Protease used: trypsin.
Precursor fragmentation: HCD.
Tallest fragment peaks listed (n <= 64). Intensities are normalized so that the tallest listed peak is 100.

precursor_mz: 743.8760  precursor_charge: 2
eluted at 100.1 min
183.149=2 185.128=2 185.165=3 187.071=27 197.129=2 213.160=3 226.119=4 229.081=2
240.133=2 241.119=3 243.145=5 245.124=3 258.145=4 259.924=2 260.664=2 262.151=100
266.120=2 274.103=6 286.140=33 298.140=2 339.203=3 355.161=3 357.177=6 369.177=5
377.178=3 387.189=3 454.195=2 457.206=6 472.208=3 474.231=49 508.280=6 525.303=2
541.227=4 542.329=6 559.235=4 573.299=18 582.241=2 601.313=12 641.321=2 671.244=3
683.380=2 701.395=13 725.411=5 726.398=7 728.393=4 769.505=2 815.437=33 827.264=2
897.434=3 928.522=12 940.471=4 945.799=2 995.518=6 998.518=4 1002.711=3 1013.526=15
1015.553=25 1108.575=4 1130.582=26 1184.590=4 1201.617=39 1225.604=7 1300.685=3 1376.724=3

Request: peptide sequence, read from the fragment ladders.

Neutral precursor mass: 1485.737 Da, from m/z 743.8760 at charge 2+.

From a start of water plus a proton (19.018), the y ions read from the C-terminal end:
y2 262.151: +243.133 = maybe D + K, or R + S; order not shown
y3 377.178: +115.027 = D
y4 474.231: +97.053 = P
y5 573.299: +99.068 = V
y6 701.395: +128.096 = K
y7 815.437: +114.042 = N
y8 928.522: +113.085 = L/I
y9 1015.553: +87.031 = S
y10 1130.582: +115.029 = D
y11 1201.617: +71.035 = A
y12 1300.685: +99.068 = V
Delta (MH+ - last y): 186.06 = maybe W, or A + D, or E + G; order not shown

b series, read from the N-terminus, starting from a proton (1.007):
b? 187.071: +186.064 = maybe W, or A + D, or E + G; order not shown
b? 286.140: +99.069 = V
b? 357.177: +71.037 = A
b? 472.208: +115.031 = D
b? 559.235: +87.027 = S
b? 1013.526: +454.291 = an unresolved gap
b? 1225.604: +212.078 = maybe D + P; order not shown
Mass difference, last b ion to MH+ minus H2O: 243.13 = maybe D + K, or R + S; order not shown

What the steps support is (186.064 Da)VADSLNKVPD(243.133 Da); they leave the rest open. Each L may be isoleucine.

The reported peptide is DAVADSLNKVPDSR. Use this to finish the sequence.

186.064 = DA (calculated 186.064)
243.133 = SR (calculated 243.133)
Its calculated mass is 1485.742 Da, and the precursor gives 1485.737.

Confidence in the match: very high, 99%
Peaks accounted for: b2 (187.071), VP internal (197.129), NK internal (243.145), y2-NH3 (245.124), a3 (258.145), y2 (262.151), ADS internal (274.103), b3 (286.140), b4 (357.177), y3 (377.178), ADSL internal (387.189), b5-H2O (454.195), y4-NH3 (457.206), b5 (472.208), y4 (474.231), y9++ (508.280), b6-H2O (541.227), b6 (559.235), y5 (573.299), y11++ (601.313), y6-H2O (683.380), y6 (701.395), y7 (815.437), b9-NH3 (897.434), y8 (928.522), b10-H2O (995.518), y9-NH3 (998.518), b10 (1013.526), y9 (1015.553), y10 (1130.582), y11-NH3 (1184.590), y11 (1201.617), b12 (1225.604), y12 (1300.685)